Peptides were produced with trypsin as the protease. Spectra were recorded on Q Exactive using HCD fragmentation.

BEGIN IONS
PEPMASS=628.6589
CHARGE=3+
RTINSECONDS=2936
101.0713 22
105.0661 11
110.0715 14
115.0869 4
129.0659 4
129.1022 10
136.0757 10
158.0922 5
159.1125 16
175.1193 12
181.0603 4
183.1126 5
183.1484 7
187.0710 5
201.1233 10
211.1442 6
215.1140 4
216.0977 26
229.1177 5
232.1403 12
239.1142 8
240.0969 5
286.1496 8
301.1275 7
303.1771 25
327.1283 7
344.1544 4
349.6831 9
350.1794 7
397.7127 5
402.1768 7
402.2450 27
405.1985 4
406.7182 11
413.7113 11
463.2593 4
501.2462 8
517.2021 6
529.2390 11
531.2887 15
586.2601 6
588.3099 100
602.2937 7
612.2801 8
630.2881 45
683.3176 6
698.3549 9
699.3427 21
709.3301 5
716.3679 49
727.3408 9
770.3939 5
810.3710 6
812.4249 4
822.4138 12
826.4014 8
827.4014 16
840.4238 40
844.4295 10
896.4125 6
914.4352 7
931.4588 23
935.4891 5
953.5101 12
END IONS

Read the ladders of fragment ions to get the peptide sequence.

For the precursor at m/z 628.6589 in charge state 3+, the neutral mass is 1882.955 Da.

From a start of water plus a proton (19.018), the y ions read from the C-terminal end:
y1 175.1193: +156.1015 = R
y2 232.1403: +57.0210 = G
y3 303.1771: +71.0368 = A
y4 402.2450: +99.0679 = V
y5 531.2887: +129.0437 = E
y6 588.3099: +57.0212 = G
y7 716.3679: +128.0580 = Q
y8 844.4295: +128.0616 = Q
y9 931.4588: +87.0293 = S
MH+ - last y ion: 952.50 = residues left unassigned

The b ladder begins at 1.007 (a proton) and is read from the N-terminus:
b2 229.1177: +228.1104 = possibly D + L/I, or E + V, or M + P
b4 529.2390: +300.1213 = possibly H + Y, or N + W
b5 630.2881: +101.0491 = T
b6 727.3408: +97.0527 = P
b7 840.4238: +113.0830 = L/I
b8 953.5101: +113.0863 = L/I

Sequence with mass gaps: [228.1104 Da][300.1213 Da]TPLLSQQGEVAGR. Each L may be isoleucine.

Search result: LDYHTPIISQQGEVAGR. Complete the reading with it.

LD accounts for the 228.1104 gap (calc. 228.111).
YH accounts for the 300.1213 gap (calc. 300.122).
Whole peptide: calculated 1882.954 Da, measured 1882.955.

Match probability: 99%
Fragment annotation:
| m/z | ion |
|---|---|
| 101.0713 | imm. Q |
| 110.0715 | imm. H |
| 129.0659 | internal AG |
| 136.0757 | imm. Y |
| 158.0922 | y1-NH3 |
| 175.1193 | y1 |
| 183.1484 | internal PI-CO |
| 187.0710 | internal GE |
| 201.1233 | a2 |
| 211.1442 | internal PI |
| 215.1140 | y2-NH3 |
| 216.0977 | internal SQ |
| 229.1177 | b2 |
| 232.1403 | y2 |
| 239.1142 | internal HT |
| 286.1496 | y3-NH3 |
| 301.1275 | internal YH |
| 303.1771 | y3 |
| 344.1544 | internal SQQ |
| 349.6831 | y7-H2O 2+ |
| 402.1768 | internal YHT |
| 402.2450 | y4 |
| 413.7113 | y8-H2O 2+ |
| 501.2462 | a4 |
| 517.2021 | internal DYHT |
| 529.2390 | b4 |
| 531.2887 | y5 |
| 588.3099 | y6 |
| 602.2937 | a5 |
| 612.2801 | b5-H2O |
| 630.2881 | b5 |
| 698.3549 | y7-H2O |
| 699.3427 | y7-NH3 |
| 709.3301 | b6-H2O |
| 716.3679 | y7 |
| 727.3408 | b6 |
| 812.4249 | a7 |
| 822.4138 | b7-H2O |
| 827.4014 | y8-NH3 |
| 840.4238 | b7 |
| 844.4295 | y8 |
| 914.4352 | y9-NH3 |
| 931.4588 | y9 |
| 953.5101 | b8 |